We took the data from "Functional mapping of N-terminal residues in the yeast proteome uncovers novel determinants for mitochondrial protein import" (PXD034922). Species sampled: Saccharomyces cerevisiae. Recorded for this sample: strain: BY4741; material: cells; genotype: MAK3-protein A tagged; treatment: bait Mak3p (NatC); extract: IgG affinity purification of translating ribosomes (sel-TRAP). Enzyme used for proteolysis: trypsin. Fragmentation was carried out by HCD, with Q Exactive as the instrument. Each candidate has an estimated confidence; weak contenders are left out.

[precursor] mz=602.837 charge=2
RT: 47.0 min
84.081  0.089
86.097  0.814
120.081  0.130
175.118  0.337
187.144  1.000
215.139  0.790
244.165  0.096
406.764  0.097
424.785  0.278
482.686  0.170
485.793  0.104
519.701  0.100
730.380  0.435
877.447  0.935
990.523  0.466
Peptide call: TLIFVNNIDR [0.90]
Mods: none
Elemental formula: C54H89N15O16
Calculated mass: 1203.6612 Da
Protein's organism: Saccharomyces cerevisiae
Annotated peaks: a2 at 187.144, y7 at 877.447, imm(L/I) at 86.097, b2 at 215.139, y8 at 990.523, y6 at 730.380, y1 at 175.118, imm(F) at 120.081